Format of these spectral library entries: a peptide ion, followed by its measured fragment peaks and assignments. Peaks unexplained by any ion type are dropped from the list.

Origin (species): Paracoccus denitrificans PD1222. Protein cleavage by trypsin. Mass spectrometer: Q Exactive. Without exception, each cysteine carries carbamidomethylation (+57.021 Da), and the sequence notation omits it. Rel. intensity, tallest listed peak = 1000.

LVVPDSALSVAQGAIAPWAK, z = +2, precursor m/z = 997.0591
```text
1) 185.17 404 (a(2))
2) 200.10 50 (int(AQ))
3) 213.09 89 (int(PD))
4) 213.16 1000 (b(2))
5) 218.15 64 (y(2))
6) 282.11 47 (int(PDS-H2O))
7) 300.12 251 (int(PDS))
8) 312.23 63 (b(3))
9) 355.18 159 (int(APW))
10) 371.16 214 (int(PDSA))
11) 484.24 350 (int(PDSAL))
12) 501.28 919 (y(4))
13) 571.27 138 (int(PDSALS))
14) 572.32 402 (y(5))
15) 685.40 56 (y(6))
16) 795.46 44 (b(8))
17) 813.46 385 (y(8))
18) 841.44 194 (y(17)²⁺)
19) 924.49 50 (y(9)-NH3)
20) 941.52 202 (y(9))
21) 1012.56 595 (y(10))
22) 1111.61 168 (y(11))
23) 1181.61 62 (y(12)-NH3)
24) 1198.66 545 (y(12))
25) 1311.73 337 (y(13))
26) 1382.78 75 (y(14))
27) 1584.83 64 (y(16))
28) 1681.90 389 (y(17))
```
Assignment confidence: confident

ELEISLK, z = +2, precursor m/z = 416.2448
```text
1) 60.05 23 (imm. S)
2) 84.05 175 (imm. E-H2O)
3) 84.08 71 (imm. K-NH3)
4) 86.10 1000 (imm. L/I)
5) 102.06 522 (a(1))
6) 129.10 163 (y(1)-H2O)
7) 130.09 149 (y(1)-NH3)
8) 147.11 548 (y(1))
9) 173.13 86 (int(IS-CO))
10) 201.12 55 (int(IS))
11) 215.14 367 (a(2))
12) 225.12 286 (b(2)-H2O)
13) 242.19 24 (y(2)-H2O)
14) 243.13 73 (b(2))
15) 260.20 199 (y(2))
16) 312.16 71 (int(EIS-H2O))
17) 329.22 15 (y(3)-H2O)
18) 330.16 42 (int(EIS))
19) 347.23 619 (y(3))
20) 354.17 111 (b(3)-H2O)
21) 442.30 16 (y(4)-H2O)
22) 460.31 253 (y(4))
23) 571.35 175 (y(5)-H2O)
24) 589.36 306 (y(5))
25) 702.44 25 (y(6))
```
Assignment confidence: confident

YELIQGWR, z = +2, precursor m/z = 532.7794
```text
1) 84.05 159 (imm. E-H2O)
2) 86.10 721 (imm. L/I)
3) 101.07 78 (imm. Q)
4) 102.06 123 (imm. E)
5) 136.08 1000 (imm. Y)
6) 175.12 242 (y(1))
7) 265.12 532 (a(2))
8) 293.11 583 (b(2))
9) 406.20 81 (b(3))
10) 418.22 131 (y(3))
11) 529.25 65 (y(4)-NH3)
12) 546.28 329 (y(4))
13) 659.36 283 (y(5))
14) 772.45 481 (y(6))
15) 901.48 110 (y(7))
```
Assignment confidence: confident

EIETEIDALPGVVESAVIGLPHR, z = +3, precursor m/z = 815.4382
```text
1) 175.12 535 (y(1))
2) 185.13 198 (int(AL))
3) 201.12 153 (int(ID-CO))
4) 213.09 299 (int(ET-H2O))
5) 215.14 1000 (a(2))
6) 225.12 242 (b(2)-H2O)
7) 229.12 190 (int(ID))
8) 231.10 164 (int(ET))
9) 243.13 283 (b(2))
10) 254.15 847 (int(PGV))
11) 300.16 188 (int(IDA))
12) 353.22 157 (int(PGVV))
13) 372.18 266 (b(3))
14) 409.23 768 (y(3))
15) 429.20 225 (int(EIDA))
16) 482.26 199 (int(PGVVE))
17) 522.31 205 (y(4))
18) 579.34 872 (y(5))
19) 692.42 310 (y(6))
20) 715.91 667 (y(14)²⁺)
21) 791.49 245 (y(7))
22) 949.56 226 (y(9))
23) 1078.60 283 (y(10))
24) 1177.67 272 (y(11))
25) 1430.82 998 (y(14))
```
Assignment confidence: confident

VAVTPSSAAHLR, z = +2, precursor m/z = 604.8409
```text
1) 86.10 241 (imm. L/I)
2) 110.07 61 (imm. H)
3) 112.09 21 (imm. R-NH3)
4) 143.12 227 (a(2))
5) 157.10 38 (int(PS-CO))
6) 171.11 734 (b(2))
7) 173.13 75 (int(VT-CO))
8) 175.12 130 (y(1))
9) 185.09 22 (int(PS))
10) 199.11 45 (int(TP))
11) 201.12 250 (int(VT))
12) 254.15 61 (int(AVT-H2O))
13) 270.18 289 (b(3))
14) 272.16 157 (int(AVT))
15) 353.22 60 (b(4)-H2O)
16) 371.23 117 (b(4))
17) 419.73 399 (y(8)²⁺)
18) 470.25 189 (y(9)²⁺)
19) 496.30 22 (y(4))
20) 510.78 26 (y(10)-H2O²⁺)
21) 567.34 24 (y(5))
22) 654.37 90 (y(6))
23) 741.40 110 (y(7))
24) 821.43 44 (y(8)-NH3)
25) 838.45 1000 (y(8))
26) 939.50 261 (y(9))
27) 1038.57 82 (y(10))
```
Assignment confidence: confident